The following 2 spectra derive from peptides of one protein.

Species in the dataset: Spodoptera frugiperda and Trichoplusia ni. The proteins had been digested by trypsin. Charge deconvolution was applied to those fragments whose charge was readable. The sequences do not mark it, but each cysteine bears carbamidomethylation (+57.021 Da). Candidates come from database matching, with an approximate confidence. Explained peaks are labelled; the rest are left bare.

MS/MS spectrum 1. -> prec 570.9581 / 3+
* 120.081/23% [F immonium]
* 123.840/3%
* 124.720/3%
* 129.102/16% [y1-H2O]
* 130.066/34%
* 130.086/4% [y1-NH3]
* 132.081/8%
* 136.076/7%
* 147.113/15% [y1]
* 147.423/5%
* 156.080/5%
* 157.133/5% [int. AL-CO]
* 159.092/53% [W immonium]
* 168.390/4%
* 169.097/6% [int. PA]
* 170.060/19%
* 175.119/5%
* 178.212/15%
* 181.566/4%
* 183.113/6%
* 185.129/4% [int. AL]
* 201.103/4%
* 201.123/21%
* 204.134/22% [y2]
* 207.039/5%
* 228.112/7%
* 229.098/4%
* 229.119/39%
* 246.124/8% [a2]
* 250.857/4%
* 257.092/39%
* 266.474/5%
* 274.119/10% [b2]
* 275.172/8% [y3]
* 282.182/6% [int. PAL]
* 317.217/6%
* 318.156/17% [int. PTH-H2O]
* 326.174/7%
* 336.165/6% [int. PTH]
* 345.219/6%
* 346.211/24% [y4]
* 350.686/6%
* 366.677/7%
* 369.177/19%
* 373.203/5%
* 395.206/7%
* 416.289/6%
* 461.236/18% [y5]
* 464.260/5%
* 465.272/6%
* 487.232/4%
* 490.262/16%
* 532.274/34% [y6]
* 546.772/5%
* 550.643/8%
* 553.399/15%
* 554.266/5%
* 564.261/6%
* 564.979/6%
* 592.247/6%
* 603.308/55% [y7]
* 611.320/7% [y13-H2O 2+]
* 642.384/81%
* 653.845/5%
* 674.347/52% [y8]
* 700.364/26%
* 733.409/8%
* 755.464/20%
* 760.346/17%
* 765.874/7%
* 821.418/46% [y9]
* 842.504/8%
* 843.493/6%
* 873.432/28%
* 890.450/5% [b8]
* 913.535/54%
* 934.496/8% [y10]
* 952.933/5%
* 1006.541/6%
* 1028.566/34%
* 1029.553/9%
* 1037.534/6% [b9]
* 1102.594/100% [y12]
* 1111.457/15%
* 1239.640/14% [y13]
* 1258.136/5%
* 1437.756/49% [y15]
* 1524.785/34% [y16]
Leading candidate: WSPTHPALFAAADAAGK
Conf.: 99%

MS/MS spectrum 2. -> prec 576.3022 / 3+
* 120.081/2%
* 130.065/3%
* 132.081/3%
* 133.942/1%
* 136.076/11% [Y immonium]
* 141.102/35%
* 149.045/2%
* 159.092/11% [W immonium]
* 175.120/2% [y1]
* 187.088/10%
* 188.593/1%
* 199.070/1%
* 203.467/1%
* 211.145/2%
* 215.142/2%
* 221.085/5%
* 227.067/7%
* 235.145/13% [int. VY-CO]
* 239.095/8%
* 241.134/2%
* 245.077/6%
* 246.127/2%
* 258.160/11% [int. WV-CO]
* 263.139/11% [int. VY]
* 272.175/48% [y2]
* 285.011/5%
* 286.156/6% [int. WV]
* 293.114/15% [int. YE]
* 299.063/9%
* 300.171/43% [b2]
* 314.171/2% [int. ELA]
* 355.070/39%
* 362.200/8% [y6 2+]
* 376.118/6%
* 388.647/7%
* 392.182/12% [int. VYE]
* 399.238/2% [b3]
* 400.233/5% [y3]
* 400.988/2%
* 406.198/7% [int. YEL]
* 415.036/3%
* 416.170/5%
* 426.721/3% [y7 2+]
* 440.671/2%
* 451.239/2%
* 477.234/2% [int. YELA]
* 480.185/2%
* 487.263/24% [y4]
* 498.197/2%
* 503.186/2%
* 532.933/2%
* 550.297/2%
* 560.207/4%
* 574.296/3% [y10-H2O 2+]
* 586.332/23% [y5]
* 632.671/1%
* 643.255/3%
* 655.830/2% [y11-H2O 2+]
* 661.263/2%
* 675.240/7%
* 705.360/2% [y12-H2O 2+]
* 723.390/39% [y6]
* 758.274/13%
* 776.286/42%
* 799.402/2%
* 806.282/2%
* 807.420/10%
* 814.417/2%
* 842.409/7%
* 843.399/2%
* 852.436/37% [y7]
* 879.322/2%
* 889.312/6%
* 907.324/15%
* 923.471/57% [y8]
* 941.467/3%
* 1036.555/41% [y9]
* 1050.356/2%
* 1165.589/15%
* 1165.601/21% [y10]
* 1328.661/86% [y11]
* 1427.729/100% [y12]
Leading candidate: IWVYELAEHVSQPR
Conf.: 99%

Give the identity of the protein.
Cytoplasmic dynein 1 intermediate chain isoform X1 (LOC113501446, A0A7E5WDY2, Trichoplusia ni).

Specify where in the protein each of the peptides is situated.
WSPTHPALFAAADAAGK (566-582), IWVYELAEHVSQPR (628-641).

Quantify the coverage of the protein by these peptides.
The protein has 689 residues and they cover 31 of them (4%).